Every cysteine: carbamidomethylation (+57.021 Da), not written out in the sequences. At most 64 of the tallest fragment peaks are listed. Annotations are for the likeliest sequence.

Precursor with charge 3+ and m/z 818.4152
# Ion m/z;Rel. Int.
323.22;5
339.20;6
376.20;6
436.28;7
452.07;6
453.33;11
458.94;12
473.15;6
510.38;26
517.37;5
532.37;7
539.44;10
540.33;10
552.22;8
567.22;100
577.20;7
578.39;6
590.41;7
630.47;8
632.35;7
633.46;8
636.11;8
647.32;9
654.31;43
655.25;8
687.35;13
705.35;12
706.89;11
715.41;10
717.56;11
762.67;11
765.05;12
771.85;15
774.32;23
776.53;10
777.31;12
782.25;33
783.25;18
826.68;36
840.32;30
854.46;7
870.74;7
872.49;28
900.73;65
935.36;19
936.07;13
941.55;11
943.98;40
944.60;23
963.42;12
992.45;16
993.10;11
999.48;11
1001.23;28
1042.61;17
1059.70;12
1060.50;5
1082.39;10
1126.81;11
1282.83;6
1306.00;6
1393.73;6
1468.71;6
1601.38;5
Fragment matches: 339.20 -> b_3-H2O | 436.28 -> y_3-NH3 | 453.33 -> y_3 | 510.38 -> y_4 | 567.22 -> y_5 | 590.41 -> b_12-H2O++ | 654.31 -> y_6 | 655.25 -> y_6 iso1 | 782.25 -> b_16-H2O++ | 826.68 -> b_17++ | 840.32 -> b_8 | 854.46 -> y_8-H2O | 872.49 -> y_8 | 900.73 -> b_18++ | 936.07 -> y_19++ | 941.55 -> b_9 | 943.98 -> b_19++ | 992.45 -> y_20++ or b_21-H2O++ | 1001.23 -> b_21++ | 1042.61 -> y_10 | 1126.81 -> b_11 | 1393.73 -> b_14-H2O | 1468.71 -> b_15
Best hit: EQVILSAVTGQADVGLAFSGGYDR
Certainty: confident
Chemical formula: C107H169N29O37; Error: +0.1 ppm; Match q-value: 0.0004; Source protein: Ribosome-associated protein quality control protein P2 (rqcP2, P71020); Protein positions: 42-65; Protein's organism: Bacillus subtilis

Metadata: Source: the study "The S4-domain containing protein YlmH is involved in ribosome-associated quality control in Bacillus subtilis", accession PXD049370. Biological source: Bacillus subtilis subsp. subtilis str. 168. The study looks for new ribosome rescue factors in Bacillus subtilis and identifies YlmH as a ribosome-associated quality control factor. Proteomics of anti-FLAG pull-downs (YlmH-FLAG, other tagged proteins and an untagged control) confirmed that YlmH co-purifies with 50S ribosomal subunit proteins. Experimental condition: strain: 168; material: cells; medium: LB; extract: anti-FLAG affinity pull-down, in-gel tryptic digest. Digestion protease: trypsin. What were the spectra measured on? Q Exactive Plus. Fragment masses are of low resolution, good to about 0.5 m/z.